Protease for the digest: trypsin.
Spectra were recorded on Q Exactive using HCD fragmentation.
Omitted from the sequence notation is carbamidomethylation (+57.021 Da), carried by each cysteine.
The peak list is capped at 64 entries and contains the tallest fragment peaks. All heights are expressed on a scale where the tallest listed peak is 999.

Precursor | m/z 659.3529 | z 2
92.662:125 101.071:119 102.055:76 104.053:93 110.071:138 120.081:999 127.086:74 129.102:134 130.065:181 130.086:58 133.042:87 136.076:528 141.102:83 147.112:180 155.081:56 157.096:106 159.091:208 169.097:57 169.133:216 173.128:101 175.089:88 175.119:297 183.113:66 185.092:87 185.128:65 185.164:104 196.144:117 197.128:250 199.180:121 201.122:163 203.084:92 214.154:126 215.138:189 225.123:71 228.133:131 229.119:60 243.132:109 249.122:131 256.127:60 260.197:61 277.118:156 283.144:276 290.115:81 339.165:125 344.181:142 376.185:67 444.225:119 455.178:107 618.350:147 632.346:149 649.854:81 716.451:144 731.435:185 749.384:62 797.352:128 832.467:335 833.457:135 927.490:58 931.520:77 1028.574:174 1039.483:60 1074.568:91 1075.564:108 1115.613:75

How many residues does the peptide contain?
Peptide length = 12 residues.

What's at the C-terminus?
Arginine (R)

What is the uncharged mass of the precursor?
1316.691 Da. Working: subtract the proton mass 1.00728 from the m/z, then multiply by 2.

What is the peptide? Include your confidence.
MASPVSITWAVR
Match probability: 99%

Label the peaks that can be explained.
104.053 (immonium M) | 159.091 (immonium W) | 175.089 (a2+) | 175.119 (y1+) | 203.084 (b2+) | 290.115 (b3+) | 632.346 (y5+) | 832.467 (y7+) | 931.520 (y8+) | 1028.574 (y9+) | 1115.613 (y10+)

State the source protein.
Kallikrein-11 (KLK11, Q9UBX7), residues 148 to 159.